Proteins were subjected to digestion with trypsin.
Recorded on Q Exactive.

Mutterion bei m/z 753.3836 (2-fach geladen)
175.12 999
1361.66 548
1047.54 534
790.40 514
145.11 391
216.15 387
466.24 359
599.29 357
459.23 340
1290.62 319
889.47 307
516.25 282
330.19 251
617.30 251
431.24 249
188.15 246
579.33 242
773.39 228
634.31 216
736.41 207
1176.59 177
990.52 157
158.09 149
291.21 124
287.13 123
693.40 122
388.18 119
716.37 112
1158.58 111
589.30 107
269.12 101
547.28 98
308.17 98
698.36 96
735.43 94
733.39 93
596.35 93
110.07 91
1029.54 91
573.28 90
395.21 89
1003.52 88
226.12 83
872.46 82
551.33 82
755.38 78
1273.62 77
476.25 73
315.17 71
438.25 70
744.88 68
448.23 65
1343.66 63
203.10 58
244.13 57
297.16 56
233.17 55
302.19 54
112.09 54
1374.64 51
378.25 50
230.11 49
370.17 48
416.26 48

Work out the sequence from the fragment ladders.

For the precursor at m/z 753.3836 in charge state 2+, the neutral mass is 1504.753 Da.

y ladder (C-terminus first), start = water + proton (19.018):
y1 175.12: +156.10 = R
y? 476.25: +301.13 = a gap of unknown composition
y? 547.28: +71.03 = A
y? 634.31: +87.03 = S
y? 733.39: +99.08 = V
y? 790.40: +57.01 = G
y? 889.47: +99.07 = V
y? 990.52: +101.05 = T
y? 1047.54: +57.02 = G
y? 1176.59: +129.05 = E
y? 1290.62: +114.03 = N
Spacing between the final y ion and MH+: 215.14 = A with the terminal +144.10

b series, read from the N-terminus, starting from a proton (1.007):
b1 216.15: +215.14 = A with the terminal +144.10
b2 330.19: +114.04 = N
b3 459.23: +129.04 = E
b4 516.25: +57.02 = G
b5 617.30: +101.05 = T
b6 716.37: +99.07 = V
b7 773.39: +57.02 = G
b8 872.46: +99.07 = V

From these steps alone: (itraq4)-ANEGTVGVSA{301.13}R.

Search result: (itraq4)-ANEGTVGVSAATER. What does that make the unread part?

ATE accounts for the 301.13 gap (calc. 301.127).
Peptide mass: 1504.760 Da (calculated).

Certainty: confident
Interpreted peaks:
ion	m/z
imm R-NH3	112.09
whole tag	145.11
y1-NH3	158.09
y1	175.12
a1	188.15
b1	216.15
GVS-H2O internal	226.12
SAA internal	230.11
GVS internal	244.13
y2-NH3	287.13
a2	302.19
GTVG internal	315.17
b2	330.19
y3-NH3	388.18
a3	431.24
b3	459.23
y4	476.25
b4	516.25
y5	547.28
a5	589.30
b5-H2O	599.29
b5	617.30
y6	634.31
b6-H2O	698.36
b6	716.37
y7	733.39
b7-H2O	755.38
b7	773.39
y8	790.40
b8	872.46
y9	889.47
y10	990.52
y11-H2O	1029.54
y11	1047.54
y12-H2O	1158.58
y12	1176.59
y13	1290.62